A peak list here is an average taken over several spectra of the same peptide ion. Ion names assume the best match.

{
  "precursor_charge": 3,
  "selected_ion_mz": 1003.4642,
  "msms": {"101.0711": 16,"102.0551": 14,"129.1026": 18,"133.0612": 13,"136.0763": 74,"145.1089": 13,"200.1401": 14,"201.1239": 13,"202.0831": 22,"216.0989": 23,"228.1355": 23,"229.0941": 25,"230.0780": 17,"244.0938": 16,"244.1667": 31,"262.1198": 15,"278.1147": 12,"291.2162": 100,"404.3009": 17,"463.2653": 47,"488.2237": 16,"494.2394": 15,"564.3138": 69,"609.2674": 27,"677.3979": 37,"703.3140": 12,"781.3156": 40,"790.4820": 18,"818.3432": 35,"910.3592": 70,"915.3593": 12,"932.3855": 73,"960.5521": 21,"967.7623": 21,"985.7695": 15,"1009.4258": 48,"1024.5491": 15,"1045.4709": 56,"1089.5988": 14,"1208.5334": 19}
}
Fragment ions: y1+ = 291.2162 | y3+ = 463.2653 | y4+ = 564.3138 | y5+ = 677.3979 | y6+ = 790.4820 | y8+ = 1024.5491 | b3+ = 488.2237 | b5+ = 703.3140 | b6+ = 818.3432 | b7+ = 932.3855 | b8+ = 1045.4709 | b9+ = 1208.5334 | y8-CH4SO+ = 960.5521 | y9-CH4SO+ = 1089.5988 | b7-NH3+ = 915.3593 | NI-CO internal = 200.1401 | NS internal = 202.0831 | NT internal = 216.0989 | NI internal = 228.1355 | NN internal = 229.0941 | DN internal = 230.0780 | FN internal = 262.1198 | YN internal = 278.1147 | Imm-E = 102.0551 | Imm-Y = 136.0763 | whole tag = 145.1089
Match: (+144.10)-NDNTNDNIYNSFNNAESM(+15.99)LLTGDK(+144.10) (confidence 99%)
Chemical formula: C119[13C]6H194N34[15N]2O48S
Bond coverage: 12 of 23

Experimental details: The sample was taken from Plasmodium falciparum. Acquired with HCD fragmentation.